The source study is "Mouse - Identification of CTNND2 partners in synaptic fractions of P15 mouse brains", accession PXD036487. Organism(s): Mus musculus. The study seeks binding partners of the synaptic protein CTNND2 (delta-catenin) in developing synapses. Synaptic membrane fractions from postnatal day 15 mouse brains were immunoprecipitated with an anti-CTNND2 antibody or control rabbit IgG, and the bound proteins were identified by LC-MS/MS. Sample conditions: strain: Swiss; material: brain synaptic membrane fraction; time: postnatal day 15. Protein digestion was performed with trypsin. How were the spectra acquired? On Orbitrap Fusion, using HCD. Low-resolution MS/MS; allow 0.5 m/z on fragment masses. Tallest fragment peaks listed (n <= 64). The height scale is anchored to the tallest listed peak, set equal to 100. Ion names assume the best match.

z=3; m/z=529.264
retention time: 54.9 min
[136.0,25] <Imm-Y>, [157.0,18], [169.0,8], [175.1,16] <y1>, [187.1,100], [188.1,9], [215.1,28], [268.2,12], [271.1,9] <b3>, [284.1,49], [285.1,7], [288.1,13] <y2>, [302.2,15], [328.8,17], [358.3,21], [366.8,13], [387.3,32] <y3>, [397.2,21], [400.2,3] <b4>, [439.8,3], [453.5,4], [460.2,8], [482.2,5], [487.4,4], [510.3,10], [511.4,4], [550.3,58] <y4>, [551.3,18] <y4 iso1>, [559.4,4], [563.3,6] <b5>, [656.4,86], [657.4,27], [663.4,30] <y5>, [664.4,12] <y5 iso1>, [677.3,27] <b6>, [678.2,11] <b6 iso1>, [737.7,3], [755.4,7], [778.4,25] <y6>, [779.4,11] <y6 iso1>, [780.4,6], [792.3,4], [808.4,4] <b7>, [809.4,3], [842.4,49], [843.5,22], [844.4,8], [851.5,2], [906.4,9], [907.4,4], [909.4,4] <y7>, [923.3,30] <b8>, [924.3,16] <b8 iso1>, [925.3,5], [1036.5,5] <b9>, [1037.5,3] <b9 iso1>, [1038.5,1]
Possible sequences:
- GGREYNMDLYVLR (99%)
PTMs: none; Elemental formula: C69H108N20O21S; Bonds covered: 10 of 12; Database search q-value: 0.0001; Source protein: Membrane-associated guanylate kinase, WW and PDZ domain-containing protein 1 (Magi1, Q6RHR9); Location: 1148-1160; Organism: Mus musculus; Measured neutral mass: 1584.770 Da; Residues whose order the peaks leave open: G1-R3